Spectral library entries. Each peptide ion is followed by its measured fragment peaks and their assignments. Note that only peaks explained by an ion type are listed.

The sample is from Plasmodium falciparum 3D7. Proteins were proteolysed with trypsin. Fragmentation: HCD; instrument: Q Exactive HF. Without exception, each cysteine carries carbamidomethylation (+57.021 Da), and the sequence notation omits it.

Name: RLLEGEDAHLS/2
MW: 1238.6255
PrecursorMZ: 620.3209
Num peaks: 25
86.097 10 imm L/I
102.056 1 imm E
110.072 100 imm H
112.087 2 imm R-NH3
181.108 3 internal AH-CO
187.072 1 internal EG
209.104 6 internal AH
219.135 1 y2
223.156 2 internal HL-CO
251.150 4 internal HL
302.099 1 internal GED
322.187 2 internal AHL
356.193 2 y3
383.278 2 b3
511.257 8 b9^2
512.321 4 b4
698.384 3 b6
795.394 1 b7-H2O
796.384 4 b7-NH3
813.411 46 b7
856.450 5 a8
867.415 2 b8-NH3
884.448 45 b8
993.513 2 a9
1021.505 4 b9
Certainty: 99%